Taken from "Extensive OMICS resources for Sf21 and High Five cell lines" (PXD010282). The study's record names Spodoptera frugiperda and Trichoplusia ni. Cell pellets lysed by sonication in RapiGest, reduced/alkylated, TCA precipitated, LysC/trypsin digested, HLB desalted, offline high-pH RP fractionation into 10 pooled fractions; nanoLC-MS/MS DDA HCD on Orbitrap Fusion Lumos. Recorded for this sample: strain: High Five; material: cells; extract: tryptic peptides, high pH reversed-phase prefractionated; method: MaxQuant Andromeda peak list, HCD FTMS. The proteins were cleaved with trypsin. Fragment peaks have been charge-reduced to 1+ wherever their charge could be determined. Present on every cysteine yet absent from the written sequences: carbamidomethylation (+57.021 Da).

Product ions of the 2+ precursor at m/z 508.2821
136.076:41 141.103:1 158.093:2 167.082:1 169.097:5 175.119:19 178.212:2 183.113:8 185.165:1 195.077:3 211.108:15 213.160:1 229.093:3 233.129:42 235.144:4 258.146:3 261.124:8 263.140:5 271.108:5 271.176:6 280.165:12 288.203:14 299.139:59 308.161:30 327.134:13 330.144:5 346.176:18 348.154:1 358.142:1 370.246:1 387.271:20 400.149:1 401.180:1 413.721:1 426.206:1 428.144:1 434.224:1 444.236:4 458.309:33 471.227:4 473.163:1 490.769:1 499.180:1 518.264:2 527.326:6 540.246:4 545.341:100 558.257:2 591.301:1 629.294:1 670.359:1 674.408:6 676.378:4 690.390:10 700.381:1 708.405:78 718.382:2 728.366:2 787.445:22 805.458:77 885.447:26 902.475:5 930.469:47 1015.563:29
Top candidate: LN(-nh3)PYSAVLR
Reliability: more likely than not, 75%
Observed mass: 1014.550 Da
Labelled peaks:
* 175.12 = y1
* 288.20 = y2
* 387.27 = y3
* 458.31 = y4
* 545.34 = y5
* 708.41 = y6
* 805.46 = y7
* 902.48 = y8
* 211.11 = b2
* 308.16 = b3
* 471.23 = b4
* 558.26 = b5
* 629.29 = b6
* 728.37 = b7
* 158.09 = y1-NH3
* 271.18 = y2-NH3
* 370.25 = y3-NH3
* 527.33 = y5-H2O
* 690.39 = y6-H2O
* 787.45 = y7-H2O
* 885.45 = y8-NH3
* 540.25 = b5-H2O
* 183.11 = a2
* 280.17 = a3
* 1015.56 = p
* 167.08 = internal N(-nh3)P-CO
* 185.17 = internal VL-CO
* 195.08 = internal N(-nh3)P
* 213.16 = internal VL
* 233.13 = internal PY-CO
* 258.15 = internal SAV
* 261.12 = internal PY
* 330.14 = internal PYS-H2O
* 348.15 = internal PYS
* 358.14 = internal N(-nh3)PY
* 518.26 = internal PYSAV
* 136.08 = imm(Y)